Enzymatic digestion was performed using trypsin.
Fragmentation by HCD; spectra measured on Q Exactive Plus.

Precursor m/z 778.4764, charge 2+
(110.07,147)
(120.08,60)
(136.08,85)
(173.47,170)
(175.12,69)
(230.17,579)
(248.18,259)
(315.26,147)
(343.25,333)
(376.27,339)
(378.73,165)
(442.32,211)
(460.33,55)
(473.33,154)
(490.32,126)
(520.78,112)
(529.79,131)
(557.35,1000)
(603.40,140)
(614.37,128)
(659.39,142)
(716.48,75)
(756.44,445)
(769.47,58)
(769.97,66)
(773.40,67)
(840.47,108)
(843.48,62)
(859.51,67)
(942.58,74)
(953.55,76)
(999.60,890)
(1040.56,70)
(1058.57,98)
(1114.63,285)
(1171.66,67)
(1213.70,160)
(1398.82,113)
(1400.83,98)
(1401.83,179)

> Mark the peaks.
230.17 intact tag | 315.26 a1 | 343.25 b1 | 376.27 y1 | 442.32 b2 | 490.32 y2 | 557.35 b3 | 603.40 y3 | 614.37 b4 | 716.48 y4 | 769.47 p-H2O++ | 769.97 p-H2O++ M+1 | 840.47 b6 | 942.58 y6 | 953.55 b7 | 999.60 y7 | 1114.63 y8 | 1213.70 y9

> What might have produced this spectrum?
(+229.16)-IVN(+0.98)GPEILNK(+229.16), 99%

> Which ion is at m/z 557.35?
At m/z 557.35: b3, corresponding to the first 3 residues (IVN), charge 1+.

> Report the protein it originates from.
Vesicular-fusion protein SEC18 (CTHT_0006660, G0RYH0, Chaetomium thermophilum), residues 410 to 419.

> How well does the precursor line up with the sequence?
Using the theoretical m/z of 778.4766, one obtains an error of -0.3 ppm.

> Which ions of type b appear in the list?
b1, b2, b3, b4, b6 and b7.